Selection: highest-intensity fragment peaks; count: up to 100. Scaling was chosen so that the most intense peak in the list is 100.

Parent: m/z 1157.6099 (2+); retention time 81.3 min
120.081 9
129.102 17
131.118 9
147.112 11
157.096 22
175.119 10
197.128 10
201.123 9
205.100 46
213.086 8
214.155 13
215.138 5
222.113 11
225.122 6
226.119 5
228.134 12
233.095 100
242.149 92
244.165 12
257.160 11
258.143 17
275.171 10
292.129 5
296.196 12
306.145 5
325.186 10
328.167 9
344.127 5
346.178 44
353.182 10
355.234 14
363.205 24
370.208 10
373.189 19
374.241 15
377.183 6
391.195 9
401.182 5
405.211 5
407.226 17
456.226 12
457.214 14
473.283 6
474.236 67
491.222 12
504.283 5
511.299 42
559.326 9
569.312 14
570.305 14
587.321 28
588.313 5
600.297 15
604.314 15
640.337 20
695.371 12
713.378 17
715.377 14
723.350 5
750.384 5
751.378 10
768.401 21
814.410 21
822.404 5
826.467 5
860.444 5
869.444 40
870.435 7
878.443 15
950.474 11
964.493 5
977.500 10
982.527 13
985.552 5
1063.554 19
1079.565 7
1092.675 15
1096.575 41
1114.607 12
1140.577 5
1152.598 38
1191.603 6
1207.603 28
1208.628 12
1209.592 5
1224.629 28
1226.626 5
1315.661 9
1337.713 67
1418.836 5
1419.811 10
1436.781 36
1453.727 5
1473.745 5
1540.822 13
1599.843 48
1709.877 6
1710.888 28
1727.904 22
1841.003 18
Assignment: TMLQIQYVLQNLTQEHVQK, probability 99%
Chemical formula: C102H168N28O31S; Precursor error: -4.3 ppm; Explained intensity: 69%; Backbone bonds with an ion: 17 of 18; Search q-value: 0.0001; Species: Mus musculus; Precursor neutral mass: 2313.205 Da; Order not fixed by the main ion series: T1-M2
Peak labels: {"y1+": 147.112, "y2+": 275.171, "y3+": 374.241, "y4+": 511.299, "y5+": 640.337, "y6+": 768.401, "y7+": 869.444, "y8+": 982.527, "y9+": 1096.575, "y10+": 1224.629, "y11+": 1337.713, "y12+": 1436.781, "y13+": 1599.843, "y14+": 1727.904, "y15+": 1841.003, "b2+": 233.095, "b3+": 346.178, "b4+": 474.236, "b5+": 587.321, "b6+": 715.377, "b7+": 878.443, "b8+": 977.500, "y1-H2O+": 129.102, "y2-H2O+": 257.160, "y2-NH3+": 258.143, "y6-H2O+": 750.384, "y6-NH3+": 751.378, "y10-NH3+": 1207.603, "y14-H2O+": 1709.877, "y14-NH3+": 1710.888, "b3-H2O+": 328.167, "b4-H2O+": 456.226, "b4-NH3+": 457.214, "b5-H2O+": 569.312, "b11-NH3+": 1315.661, "a2+": 205.100, "a5+": 559.326, "internal LT-H2O": 197.128, "internal LQ-CO": 214.155, "internal LT": 215.138, "internal NL": 228.134, "internal LQ": 242.149, "internal QY": 292.129, "internal LQI": 355.234, "internal QIQ": 370.208, "internal MLQ": 373.189, "internal QYV": 391.195, "internal IQY": 405.211, "internal IQYV": 504.283}

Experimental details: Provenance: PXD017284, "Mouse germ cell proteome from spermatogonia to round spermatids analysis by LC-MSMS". Taxonomy: Mus musculus. Experimental condition: material: male germ cells; fraction: fraction 5. The protease here was trypsin. Spectra were acquired by HCD fragmentation; the instrument was Q Exactive HF.